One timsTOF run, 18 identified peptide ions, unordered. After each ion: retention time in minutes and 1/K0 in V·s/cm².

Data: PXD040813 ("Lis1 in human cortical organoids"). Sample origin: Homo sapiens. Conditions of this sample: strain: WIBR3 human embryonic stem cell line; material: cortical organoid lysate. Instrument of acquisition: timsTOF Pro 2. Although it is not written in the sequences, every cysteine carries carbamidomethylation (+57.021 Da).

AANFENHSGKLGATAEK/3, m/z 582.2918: 11.1 min, 1/K0 0.816
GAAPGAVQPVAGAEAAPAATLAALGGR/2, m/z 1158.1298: 64.3 min, 1/K0 1.221
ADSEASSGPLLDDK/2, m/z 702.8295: 25.5 min, 1/K0 0.933
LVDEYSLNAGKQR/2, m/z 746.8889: 24.3 min, 1/K0 1.025
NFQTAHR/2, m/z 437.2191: 0.1 min, 1/K0 0.750
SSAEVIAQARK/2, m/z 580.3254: 9.1 min, 1/K0 0.905
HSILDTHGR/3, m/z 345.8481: 8.3 min, 1/K0 0.663
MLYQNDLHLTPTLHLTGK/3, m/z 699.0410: 56.4 min, 1/K0 0.894
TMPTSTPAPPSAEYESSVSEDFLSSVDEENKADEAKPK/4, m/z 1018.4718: 60.3 min, 1/K0 1.097
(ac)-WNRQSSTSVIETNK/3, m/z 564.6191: 16.2 min, 1/K0 0.798
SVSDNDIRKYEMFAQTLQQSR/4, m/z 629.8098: 57.7 min, 1/K0 0.823
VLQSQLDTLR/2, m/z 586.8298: 35.6 min, 1/K0 0.868
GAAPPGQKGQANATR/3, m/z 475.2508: 3.9 min, 1/K0 0.776
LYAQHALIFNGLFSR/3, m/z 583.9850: 67.7 min, 1/K0 0.800
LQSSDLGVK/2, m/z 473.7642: 19.4 min, 1/K0 0.773
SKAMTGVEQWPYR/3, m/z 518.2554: 35.4 min, 1/K0 0.769
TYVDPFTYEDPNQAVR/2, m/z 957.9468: 56.4 min, 1/K0 1.076
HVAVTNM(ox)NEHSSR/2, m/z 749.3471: 2.7 min, 1/K0 0.986